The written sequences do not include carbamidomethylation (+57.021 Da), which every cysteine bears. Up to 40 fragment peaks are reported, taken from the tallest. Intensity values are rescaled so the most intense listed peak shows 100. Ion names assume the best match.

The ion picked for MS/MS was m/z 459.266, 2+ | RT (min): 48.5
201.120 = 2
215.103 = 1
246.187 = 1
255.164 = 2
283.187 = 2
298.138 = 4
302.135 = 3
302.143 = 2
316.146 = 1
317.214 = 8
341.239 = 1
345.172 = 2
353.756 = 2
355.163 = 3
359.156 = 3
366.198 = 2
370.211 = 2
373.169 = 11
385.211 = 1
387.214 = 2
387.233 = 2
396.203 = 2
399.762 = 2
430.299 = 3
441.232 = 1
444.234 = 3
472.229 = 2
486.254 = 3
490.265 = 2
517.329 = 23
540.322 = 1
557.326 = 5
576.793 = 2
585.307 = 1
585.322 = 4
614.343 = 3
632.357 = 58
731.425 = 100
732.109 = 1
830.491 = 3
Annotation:
201.120: int. SL
215.103: int. VD
298.138: int. DSL-H2O
302.135: int. VDS
316.146: int. DSL
317.214: y3
373.169: int. DSLG
430.299: y4
517.329: y5
614.343: y6-H2O
632.357: y6
731.425: y7
830.491: y8
Plausible peptides:
1) SVVDSLGLK	high
Share of listed intensity explained: 80%; Bond coverage: 6 of 8; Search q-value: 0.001; Source protein: Zona pellucida sperm-binding protein 2 (ZP2, Q9BH10); Residues: 72-80; Protein's organism: Bos taurus; Observed mass: 916.517 Da; Termini: one end was not made by the enzyme; Stretches of unproven order: G7-K9

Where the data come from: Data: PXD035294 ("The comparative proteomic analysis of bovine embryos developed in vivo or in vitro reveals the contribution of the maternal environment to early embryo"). This one is from Bos taurus. Experimental condition: material: pool of 4 embryos; time: 8-12 cell stage. Digested with trypsin. The measurements were made on timsTOF.